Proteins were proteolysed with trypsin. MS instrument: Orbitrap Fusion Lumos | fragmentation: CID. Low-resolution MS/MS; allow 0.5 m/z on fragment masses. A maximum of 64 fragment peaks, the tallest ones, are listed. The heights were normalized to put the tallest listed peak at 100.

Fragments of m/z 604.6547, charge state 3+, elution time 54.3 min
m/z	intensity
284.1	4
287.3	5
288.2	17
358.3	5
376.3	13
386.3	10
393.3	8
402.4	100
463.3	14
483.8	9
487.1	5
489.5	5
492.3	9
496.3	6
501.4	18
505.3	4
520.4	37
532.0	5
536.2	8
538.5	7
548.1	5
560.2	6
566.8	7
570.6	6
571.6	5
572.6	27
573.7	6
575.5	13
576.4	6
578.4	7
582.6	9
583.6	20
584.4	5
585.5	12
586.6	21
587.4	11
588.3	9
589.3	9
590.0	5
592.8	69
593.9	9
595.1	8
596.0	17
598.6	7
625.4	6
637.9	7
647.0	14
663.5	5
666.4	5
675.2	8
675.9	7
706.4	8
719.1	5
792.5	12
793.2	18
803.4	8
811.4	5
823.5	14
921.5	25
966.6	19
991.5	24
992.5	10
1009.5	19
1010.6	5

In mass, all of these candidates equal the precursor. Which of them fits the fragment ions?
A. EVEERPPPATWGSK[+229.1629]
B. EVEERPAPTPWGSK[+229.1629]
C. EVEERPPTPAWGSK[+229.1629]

Result: B, EVEERPAPTPWGSK[+229.1629].

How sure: 99%
Peak identities:
ion	m/z
y5^2	402.4
y3	520.4
b9-H2O	991.5
b9	1009.5
y7^2	501.4
y2	463.3
b11^2	647.0
y1	376.3
y12^2	792.5
y9^2	585.5
b9-H2O iso1	992.5
y4	706.4
b12^2	675.2
y5	803.4
b5-H2O	625.4
b9 iso1	1010.6
y10^2	663.5
b7	811.4
b9^2	505.3